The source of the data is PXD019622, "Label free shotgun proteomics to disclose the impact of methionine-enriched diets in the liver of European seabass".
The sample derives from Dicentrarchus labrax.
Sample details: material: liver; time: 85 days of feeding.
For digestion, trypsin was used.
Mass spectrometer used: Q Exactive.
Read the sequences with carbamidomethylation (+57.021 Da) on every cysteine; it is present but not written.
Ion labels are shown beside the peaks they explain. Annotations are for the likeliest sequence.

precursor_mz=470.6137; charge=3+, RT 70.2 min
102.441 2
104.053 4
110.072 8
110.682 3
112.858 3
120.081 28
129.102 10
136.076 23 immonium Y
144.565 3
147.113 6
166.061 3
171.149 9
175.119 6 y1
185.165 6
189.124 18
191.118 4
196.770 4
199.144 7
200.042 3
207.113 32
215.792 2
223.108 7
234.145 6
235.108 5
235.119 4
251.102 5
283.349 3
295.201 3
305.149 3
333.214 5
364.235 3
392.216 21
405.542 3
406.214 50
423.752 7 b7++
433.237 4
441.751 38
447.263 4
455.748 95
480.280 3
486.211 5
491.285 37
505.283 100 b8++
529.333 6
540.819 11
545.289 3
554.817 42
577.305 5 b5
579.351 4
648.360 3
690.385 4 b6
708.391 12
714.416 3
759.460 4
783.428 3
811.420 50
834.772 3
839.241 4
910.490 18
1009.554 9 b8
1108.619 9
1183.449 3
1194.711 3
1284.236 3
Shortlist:
* YPTSKLRYILR 0.80